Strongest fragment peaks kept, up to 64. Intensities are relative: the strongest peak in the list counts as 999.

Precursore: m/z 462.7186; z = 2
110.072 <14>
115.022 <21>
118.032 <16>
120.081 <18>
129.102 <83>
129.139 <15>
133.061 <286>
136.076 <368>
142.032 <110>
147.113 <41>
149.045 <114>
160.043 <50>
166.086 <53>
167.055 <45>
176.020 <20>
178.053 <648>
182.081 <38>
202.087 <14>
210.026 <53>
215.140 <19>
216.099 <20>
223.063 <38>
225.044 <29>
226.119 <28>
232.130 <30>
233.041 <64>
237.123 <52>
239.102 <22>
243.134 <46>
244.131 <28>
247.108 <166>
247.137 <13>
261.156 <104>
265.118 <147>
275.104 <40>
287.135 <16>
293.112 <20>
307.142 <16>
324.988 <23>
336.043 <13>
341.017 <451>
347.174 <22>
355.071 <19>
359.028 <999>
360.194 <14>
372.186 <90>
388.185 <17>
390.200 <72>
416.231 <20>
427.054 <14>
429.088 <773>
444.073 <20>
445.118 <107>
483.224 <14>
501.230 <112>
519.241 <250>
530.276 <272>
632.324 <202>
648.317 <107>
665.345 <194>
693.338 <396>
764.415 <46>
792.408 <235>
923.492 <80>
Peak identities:
  147.113 y1+ +K
  261.156 y2+ +N
  390.200 y3+ +E
  519.241 y4+ +E
  632.324 y5+ +I
  293.112 b2+ +EY
  129.102 y1-H2O+
  244.131 y2-NH3+
  372.186 y3-H2O+
  501.230 y4-H2O+
  275.104 b2-H2O+
  388.185 b3-H2O+
  265.118 a2+
  136.076 imm Y
Possible identities:
* EYIEENK [secure, 99%]
Modified residues: none
Precursor error: -1.1 ppm
Intensity explained: 21%
Backbone bonds with an ion: 5 of 6
Measured neutral mass: 923.423 Da
Peptide ends: one end was not made by the enzyme

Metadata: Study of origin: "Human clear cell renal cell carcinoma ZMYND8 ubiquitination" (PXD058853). Material from Homo sapiens was analysed. The study asks how the ubiquitin ligase adaptor SPOP modifies ZMYND8 in clear cell renal cell carcinoma and drives mTOR inhibitor resistance. For this dataset, tagged ZMYND8 was co-expressed with ubiquitin and SPOP in 293T cells and immunopurified (anti-HA or anti-Flag) to map ubiquitination sites. Recorded for this sample: strain: HEK293T; material: cell lysate immunoprecipitate; genotype: overexpression of tagged ZMYND8, ubiquitin and SPOP. The proteins were cleaved with trypsin. Mass spectrometer: LTQ Orbitrap Elite. Peaks come from MaxQuant's processed lists, in which most multiply charged fragments are given as 1+.